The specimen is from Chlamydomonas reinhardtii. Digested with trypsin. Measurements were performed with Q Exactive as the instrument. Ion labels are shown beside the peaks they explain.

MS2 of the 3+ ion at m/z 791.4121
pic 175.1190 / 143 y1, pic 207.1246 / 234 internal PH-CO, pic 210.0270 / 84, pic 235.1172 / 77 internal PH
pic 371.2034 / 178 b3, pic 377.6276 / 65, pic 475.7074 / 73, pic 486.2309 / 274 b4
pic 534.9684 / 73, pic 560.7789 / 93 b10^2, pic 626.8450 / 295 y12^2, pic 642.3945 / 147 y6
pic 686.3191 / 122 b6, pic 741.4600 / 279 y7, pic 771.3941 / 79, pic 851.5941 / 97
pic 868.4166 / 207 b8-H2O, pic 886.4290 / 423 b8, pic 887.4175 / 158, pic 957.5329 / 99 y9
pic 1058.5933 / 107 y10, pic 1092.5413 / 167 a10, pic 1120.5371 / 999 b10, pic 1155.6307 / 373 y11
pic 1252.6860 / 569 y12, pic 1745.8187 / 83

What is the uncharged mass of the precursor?
2371.214 Da; that is (m/z − 1.00728) times 3.

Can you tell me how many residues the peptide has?
Length: 22 residues.

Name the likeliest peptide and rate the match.
1. RVDDEALSPHPPTTDVGPLTVR (almost certain)

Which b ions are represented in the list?
b3, b4, b6, b8 and b10.

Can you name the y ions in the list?
y1, y6, y7, y9, y10, y11 and y12.

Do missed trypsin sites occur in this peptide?
1 left uncut: after R1.

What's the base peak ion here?
At m/z 1120.5371: b10, corresponding to the first 10 residues (RVDDEALSPH), charge 1+.